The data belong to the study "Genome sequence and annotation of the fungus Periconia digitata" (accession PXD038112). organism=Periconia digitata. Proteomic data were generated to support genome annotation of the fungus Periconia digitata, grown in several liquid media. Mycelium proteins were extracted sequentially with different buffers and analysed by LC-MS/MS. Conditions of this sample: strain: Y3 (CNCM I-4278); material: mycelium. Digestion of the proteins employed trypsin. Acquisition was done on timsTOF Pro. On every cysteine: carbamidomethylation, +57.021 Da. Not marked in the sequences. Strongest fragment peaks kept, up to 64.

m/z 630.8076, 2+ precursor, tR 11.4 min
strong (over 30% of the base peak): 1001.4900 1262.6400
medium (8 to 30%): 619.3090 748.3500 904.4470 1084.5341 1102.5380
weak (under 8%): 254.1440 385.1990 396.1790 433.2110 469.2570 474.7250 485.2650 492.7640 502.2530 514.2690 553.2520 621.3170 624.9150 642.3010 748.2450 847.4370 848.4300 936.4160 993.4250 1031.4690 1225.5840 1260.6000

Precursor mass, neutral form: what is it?
Multiplying (m/z − 1.00728) by 2 gives a neutral mass of 1259.601 Da.

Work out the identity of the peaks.
396.1790 b5-H2O+, 433.2110 y4+, 514.2690 y5-H2O+, 619.3090 y6+, 642.3010 b7+, 748.3500 y7+, 904.4470 y9+, 1001.4900 y10+, 1084.5341 y11-H2O+, 1102.5380 y11+, 1260.6000 prec+

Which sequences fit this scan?
- ASTPGVESVGSNR | 0.99

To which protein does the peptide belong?
C2H2-type domain-containing protein (PDIGIT_LOCUS11335, A0A9W4XNN9), residues 425 to 437.

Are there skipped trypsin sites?
No site was missed.

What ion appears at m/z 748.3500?
The ion y7+ gives the peak at m/z 748.3500; it corresponds to the last 7 residues (ESVGSNR), charge 1+.